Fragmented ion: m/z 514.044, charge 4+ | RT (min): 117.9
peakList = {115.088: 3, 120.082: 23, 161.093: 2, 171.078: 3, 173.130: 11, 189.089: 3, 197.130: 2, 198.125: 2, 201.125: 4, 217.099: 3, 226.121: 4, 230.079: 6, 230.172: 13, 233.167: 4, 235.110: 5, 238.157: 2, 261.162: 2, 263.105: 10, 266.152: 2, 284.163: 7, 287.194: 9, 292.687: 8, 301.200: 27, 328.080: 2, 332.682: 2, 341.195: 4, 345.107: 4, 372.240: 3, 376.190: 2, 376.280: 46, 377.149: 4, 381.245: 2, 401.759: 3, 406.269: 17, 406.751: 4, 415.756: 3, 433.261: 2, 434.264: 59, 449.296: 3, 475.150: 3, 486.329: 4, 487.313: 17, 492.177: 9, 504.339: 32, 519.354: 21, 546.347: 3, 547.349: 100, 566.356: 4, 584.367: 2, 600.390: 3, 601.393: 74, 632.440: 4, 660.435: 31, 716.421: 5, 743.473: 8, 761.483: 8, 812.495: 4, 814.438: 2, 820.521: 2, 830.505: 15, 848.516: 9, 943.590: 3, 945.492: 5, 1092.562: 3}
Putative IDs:
1. (+229.16)-GFIITSIFDNDPQK(+229.16)	almost certain
Mods: a TMT 6/10/11-plex tag on the N-terminus and a TMT 6/10/11-plex tag on K14 | Chemical formula: C89[13C]8H151N19[15N]2O27 | Calculated monoisotopic mass: 2052.1297 Da | Cleavages seen: 12 of 13 | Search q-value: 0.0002 | Precursor neutral mass: 2052.147 Da
Ion assignments:
- y1, 376.28
- y2, 504.34
- y3, 601.39
- y3²⁺, 301.20
- y4, 716.42
- y6, 945.49
- y7, 1092.56
- b1, 287.19
- b2, 434.26
- b3, 547.35
- b4, 660.44
- b5, 761.48
- b6, 848.52
- y2-H2O, 486.33
- y2-NH3, 487.31
- y3-NH3, 584.37
- y3-NH3²⁺, 292.69
- b5-H2O, 743.47
- b6-H2O, 830.51
- b7-H2O, 943.59
- a2, 406.27
- a3, 519.35
- a4, 632.44
- a6, 820.52
- internal-TS-CO, 161.09
- internal-TS-H2O, 171.08
- internal-SI-CO, 173.13
- internal-TS, 189.09
- internal-PQ-CO, 198.13
- internal-SI, 201.13
- internal-PQ, 226.12
- internal-DN, 230.08
- internal-FI-CO, 233.17
- internal-FD-CO, 235.11
- internal-FI, 261.16
- internal-FD, 263.11
- internal-DND, 345.11
- internal-IFD, 376.19
- internal-FDN, 377.15
- internal-FDND, 492.18
- F immonium, 120.08
- tag ion, 230.17

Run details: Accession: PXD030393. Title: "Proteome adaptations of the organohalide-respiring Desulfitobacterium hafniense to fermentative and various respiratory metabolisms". Organism of origin: Desulfitobacterium hafniense DCB-2. Sample details: strain: DCB-2; material: cells; extract: OFF-Gel peptide fraction; fraction: 01. Protease for the digest: trypsin. The measurements used Orbitrap Fusion Lumos as the mass spectrometer and HCD for fragmentation.